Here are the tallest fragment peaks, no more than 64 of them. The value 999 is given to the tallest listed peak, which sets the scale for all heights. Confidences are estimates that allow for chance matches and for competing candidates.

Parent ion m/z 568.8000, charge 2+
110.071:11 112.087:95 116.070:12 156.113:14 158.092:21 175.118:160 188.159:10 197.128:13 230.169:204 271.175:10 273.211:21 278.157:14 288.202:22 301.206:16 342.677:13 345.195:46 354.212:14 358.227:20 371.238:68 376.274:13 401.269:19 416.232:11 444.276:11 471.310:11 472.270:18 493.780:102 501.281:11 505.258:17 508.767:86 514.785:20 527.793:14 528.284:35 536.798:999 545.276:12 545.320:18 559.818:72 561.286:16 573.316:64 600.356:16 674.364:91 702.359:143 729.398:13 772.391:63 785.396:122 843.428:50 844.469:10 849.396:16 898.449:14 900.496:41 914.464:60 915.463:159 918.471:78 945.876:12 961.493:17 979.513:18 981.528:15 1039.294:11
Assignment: [TMT6plex]-AGNTEM[Oxidation]IR
Confidence: 0.99
Modified residues: a TMT 6/10/11-plex tag on the N-terminus and oxidation on M6 | Molecular formula: C43[13C]4H82N13[15N]O16S | Calculated monoisotopic mass: 1135.5858 Da | Precursor mass error: -0.4 ppm | Matched intensity: 66% | Protein match: Uncharacterized protein (CHLRE_02g097227v5, A0A2K3E239) | Protein positions: 26-33 | Taxon: Chlamydomonas reinhardtii | Order taken from the database: none
Annotated peaks: 175.118 is y1, 288.202 is y2, 301.206 is b1, 358.227 is b2, 472.270 is b3, 573.316 is b4, 702.359 is b5, 849.396 is b6, 158.092 is y1-NH3, 271.175 is y2-NH3, 371.238 is y3-CH4SO, 772.391 is y7-CH4SO, 785.396 is b6-CH4SO, 273.211 is a1, 444.276 is a3, 545.320 is a4, 674.364 is a5, 536.798 is precursor-CH4SO²⁺, 112.087 is imm R-NH3, 230.169 is tag ion

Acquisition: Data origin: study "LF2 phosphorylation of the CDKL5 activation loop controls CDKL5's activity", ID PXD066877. Organism(s): Chlamydomonas reinhardtii. Conditions of this sample: method: TMT 6-plex, Q Exactive Plus. Proteolytic enzyme: trypsin. Fragmentation mode: HCD.